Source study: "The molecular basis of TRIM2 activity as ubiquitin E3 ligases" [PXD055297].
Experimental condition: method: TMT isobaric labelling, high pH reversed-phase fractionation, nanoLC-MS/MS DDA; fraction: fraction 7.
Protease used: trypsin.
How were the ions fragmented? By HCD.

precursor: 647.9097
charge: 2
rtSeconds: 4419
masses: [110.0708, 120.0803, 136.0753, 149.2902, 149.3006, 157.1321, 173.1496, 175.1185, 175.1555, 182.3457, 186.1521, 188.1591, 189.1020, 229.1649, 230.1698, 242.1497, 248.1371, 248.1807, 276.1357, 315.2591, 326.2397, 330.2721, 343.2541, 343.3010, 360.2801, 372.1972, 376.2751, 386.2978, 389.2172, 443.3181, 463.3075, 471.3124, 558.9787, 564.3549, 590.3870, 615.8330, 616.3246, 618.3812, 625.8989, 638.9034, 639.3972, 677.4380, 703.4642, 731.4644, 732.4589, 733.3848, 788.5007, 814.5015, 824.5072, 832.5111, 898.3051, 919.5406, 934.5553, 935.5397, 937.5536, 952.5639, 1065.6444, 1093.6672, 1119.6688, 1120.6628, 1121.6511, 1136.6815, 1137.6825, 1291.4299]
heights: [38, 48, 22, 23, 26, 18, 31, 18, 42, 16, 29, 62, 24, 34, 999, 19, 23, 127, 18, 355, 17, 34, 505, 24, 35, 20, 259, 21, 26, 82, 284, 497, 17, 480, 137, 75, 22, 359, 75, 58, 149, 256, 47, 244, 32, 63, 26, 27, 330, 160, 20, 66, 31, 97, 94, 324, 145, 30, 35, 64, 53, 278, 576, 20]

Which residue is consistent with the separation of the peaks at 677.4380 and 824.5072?
Difference 147.0692, in line with phenylalanine (F) (residue mass 147.0684).

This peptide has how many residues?
Residues: 7.

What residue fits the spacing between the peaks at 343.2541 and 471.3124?
The gap comes to 128.0583. The residue that fits is glutamine (Q), residue mass 128.0586.

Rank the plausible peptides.
[+229.1629]-LQFLTSK[+229.1629]
Estimated confidence: 99%

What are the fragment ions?
cleaved tag = 230.1698; b_1 = 343.2541; b_2 = 471.3124; y_3 = 564.3549; b_3 = 618.3812; a_1 = 315.2591; y_5 = 824.5072; y_6 = 952.5639; y_2 = 463.3075; y_1 = 376.2751; y_4 = 677.4380; b_4 = 731.4644; b_5 = 832.5111; precursor-NH3 2+ = 639.3972; a_3 = 590.3870; y_6-NH3 = 935.5397; a_2 = 443.3181; b_6 = 919.5406; precursor-H2O 2+ = 638.9034; imm(F) = 120.0803; y_6-H2O = 934.5553; b_5-H2O = 814.5015; internal QFL = 389.2172; internal QF-CO = 248.1371; internal QF = 276.1357

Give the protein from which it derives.
Zinc finger protein 280C (ZNF280C, Q8ND82, Homo sapiens), residues 477 to 483 (not unique: other genes encoding it, 1).

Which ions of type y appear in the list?
y1, y2, y3, y4, y5 and y6.